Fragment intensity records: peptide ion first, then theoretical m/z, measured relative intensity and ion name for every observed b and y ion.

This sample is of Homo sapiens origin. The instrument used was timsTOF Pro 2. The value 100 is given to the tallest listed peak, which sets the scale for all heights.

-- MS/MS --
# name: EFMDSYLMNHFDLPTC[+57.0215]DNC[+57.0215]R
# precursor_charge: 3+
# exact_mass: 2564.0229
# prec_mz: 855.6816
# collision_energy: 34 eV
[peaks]
ion at 277.118, 88 = b2
ion at 408.159, 40 = b3
ion at 449.193, 63 = y3
ion at 461.679, 78 = y7²⁺
ion at 518.221, 86 = y8²⁺
ion at 523.186, 31 = b4
ion at 564.219, 34 = y4
ion at 649.269, 68 = y10²⁺
ion at 717.798, 58 = y11²⁺
ion at 765.805, 73 = b12²⁺
ion at 773.281, 52 = b6
ion at 774.820, 38 = y12²⁺
ion at 822.347, 24 = b13²⁺
ion at 825.298, 61 = y6
ion at 840.340, 51 = y13²⁺
ion at 886.365, 50 = b7
ion at 896.882, 58 = y14²⁺
ion at 922.351, 87 = y7
ion at 978.414, 65 = y15²⁺
ion at 1017.406, 5 = b8
ion at 1021.930, 51 = y16²⁺
ion at 1035.435, 67 = y8
ion at 1079.443, 41 = y17²⁺
ion at 1144.963, 100 = y18²⁺
ion at 1150.462, 35 = y9
ion at 1297.530, 33 = y10
ion at 1643.687, 16 = b13

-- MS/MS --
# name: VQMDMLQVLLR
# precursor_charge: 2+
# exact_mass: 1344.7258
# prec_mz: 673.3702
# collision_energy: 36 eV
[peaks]
ion at 228.134, 31 = b2
ion at 288.203, 14 = y2
ion at 359.175, 14 = b3
ion at 401.287, 32 = y3
ion at 474.202, 38 = b4
ion at 500.355, 19 = y4
ion at 605.242, 9 = b5
ion at 628.414, 100 = y5
ion at 718.326, 11 = b6
ion at 741.498, 73 = y6
ion at 846.385, 6 = b7
ion at 872.539, 30 = y7
ion at 945.453, 10 = b8
ion at 987.566, 72 = y8
ion at 1118.606, 90 = y9
ion at 1246.665, 26 = y10

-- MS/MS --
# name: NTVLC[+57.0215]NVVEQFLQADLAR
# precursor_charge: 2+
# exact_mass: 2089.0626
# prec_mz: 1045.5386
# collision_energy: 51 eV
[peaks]
ion at 216.098, 36 = b2
ion at 246.156, 22 = y2
ion at 315.166, 86 = b3
ion at 359.240, 49 = y3
ion at 428.250, 37 = b4
ion at 474.267, 66 = y4
ion at 545.304, 74 = y5
ion at 588.281, 47 = b5
ion at 673.363, 67 = y6
ion at 702.324, 25 = b6
ion at 786.447, 72 = y7
ion at 801.392, 68 = b7
ion at 900.461, 13 = b8
ion at 933.515, 100 = y8
ion at 1029.503, 47 = b9
ion at 1061.574, 43 = y9
ion at 1157.562, 25 = b10
ion at 1190.616, 96 = y10
ion at 1289.685, 58 = y11
ion at 1304.630, 2 = b11
ion at 1388.753, 20 = y12
ion at 1417.714, 25 = b12
ion at 1502.796, 25 = y13

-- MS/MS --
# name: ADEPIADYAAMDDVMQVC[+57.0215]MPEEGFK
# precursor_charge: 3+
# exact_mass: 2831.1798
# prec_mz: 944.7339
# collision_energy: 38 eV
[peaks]
ion at 294.181, 69 = y2
ion at 351.203, 52 = y3
ion at 526.251, 74 = b5
ion at 548.744, 43 = y9²⁺
ion at 597.288, 47 = b6
ion at 678.293, 92 = y11²⁺
ion at 706.341, 87 = y6
ion at 712.315, 59 = b7
ion at 837.381, 100 = y7
ion at 875.378, 38 = b8
ion at 946.415, 23 = b9
ion at 979.412, 45 = y17²⁺
ion at 997.412, 35 = y8
ion at 1017.452, 21 = b10
ion at 1096.480, 43 = y9
ion at 1224.539, 44 = y10
ion at 1263.520, 36 = b12
ion at 1355.579, 81 = y11

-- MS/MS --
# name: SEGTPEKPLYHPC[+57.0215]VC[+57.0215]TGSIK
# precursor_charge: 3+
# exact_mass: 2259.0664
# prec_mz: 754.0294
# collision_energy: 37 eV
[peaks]
ion at 260.197, 50 = y2
ion at 274.103, 34 = b3
ion at 375.151, 25 = b4
ion at 404.250, 37 = y4
ion at 505.298, 20 = y5
ion at 511.244, 91 = y9²⁺
ion at 579.773, 55 = y10²⁺
ion at 620.304, 40 = b11²⁺
ion at 661.305, 52 = y11²⁺
ion at 748.846, 33 = b13²⁺
ion at 766.373, 16 = y13²⁺
ion at 830.421, 29 = y14²⁺
ion at 878.395, 40 = b15²⁺
ion at 924.428, 20 = y8
ion at 943.469, 61 = y16²⁺
ion at 993.992, 36 = y17²⁺
ion at 1000.946, 39 = b18²⁺
ion at 1021.481, 100 = y9
ion at 1239.600, 18 = b11

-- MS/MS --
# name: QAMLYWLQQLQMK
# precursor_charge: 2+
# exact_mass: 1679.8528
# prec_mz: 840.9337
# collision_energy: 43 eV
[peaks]
ion at 331.143, 64 = b3
ion at 406.212, 79 = y3
ion at 444.228, 37 = b4
ion at 519.296, 100 = y4
ion at 607.291, 64 = b5
ion at 888.497, 24 = y7
ion at 1034.513, 66 = b8
ion at 1074.576, 55 = y8

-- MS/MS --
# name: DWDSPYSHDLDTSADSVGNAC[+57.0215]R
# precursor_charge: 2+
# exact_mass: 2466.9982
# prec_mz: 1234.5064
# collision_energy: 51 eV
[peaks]
ion at 302.114, 37 = b2
ion at 504.173, 100 = b4
ion at 577.251, 65 = y5
ion at 763.352, 33 = y7
ion at 878.378, 5 = y8
ion at 949.416, 45 = y9
ion at 988.380, 44 = b8
ion at 1103.406, 45 = b9
ion at 1216.491, 69 = b10

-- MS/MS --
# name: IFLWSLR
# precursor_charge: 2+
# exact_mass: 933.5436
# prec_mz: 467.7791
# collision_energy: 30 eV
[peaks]
ion at 261.160, 19 = b2
ion at 288.203, 30 = y2
ion at 375.235, 43 = y3
ion at 561.314, 77 = y4
ion at 674.398, 100 = y5
ion at 821.467, 75 = y6

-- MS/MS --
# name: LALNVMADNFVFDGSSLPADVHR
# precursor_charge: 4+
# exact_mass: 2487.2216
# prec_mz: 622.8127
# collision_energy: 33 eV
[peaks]
ion at 347.685, 100 = y6²⁺
ion at 526.273, 28 = y4
ion at 597.310, 26 = y5
ion at 642.364, 28 = b6
ion at 694.363, 54 = y6
ion at 713.401, 19 = b7
ion at 807.447, 32 = y7
ion at 828.428, 25 = b8
ion at 894.479, 21 = y8
ion at 942.471, 22 = b9
ion at 1038.533, 19 = y10
ion at 1089.540, 12 = b10
ion at 1153.560, 51 = y11

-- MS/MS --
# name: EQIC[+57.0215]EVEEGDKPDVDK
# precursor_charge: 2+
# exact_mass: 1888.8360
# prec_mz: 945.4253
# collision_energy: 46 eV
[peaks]
ion at 258.108, 64 = b2
ion at 262.140, 55 = y2
ion at 361.208, 52 = y3
ion at 371.193, 61 = b3
ion at 476.235, 42 = y4
ion at 531.223, 62 = b4
ion at 573.288, 58 = y5
ion at 660.266, 76 = b5
ion at 701.383, 100 = y6
ion at 759.334, 86 = b6
ion at 873.431, 44 = y8
ion at 1002.474, 30 = y9
ion at 1017.419, 59 = b8
ion at 1131.516, 44 = y10
ion at 1189.468, 52 = b10
ion at 1230.585, 80 = y11
ion at 1359.627, 39 = y12
ion at 1519.658, 63 = y13
ion at 1529.642, 25 = b13
ion at 1632.742, 13 = y14

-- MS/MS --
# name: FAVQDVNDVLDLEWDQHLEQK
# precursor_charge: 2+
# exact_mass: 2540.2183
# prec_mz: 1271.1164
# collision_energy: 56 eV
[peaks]
ion at 446.240, 53 = b4
ion at 561.267, 29 = b5
ion at 654.357, 83 = y5
ion at 660.335, 52 = b6
ion at 782.416, 27 = y6
ion at 889.405, 36 = b8
ion at 1083.522, 100 = y8
ion at 1212.564, 33 = y9
ion at 1329.668, 28 = b12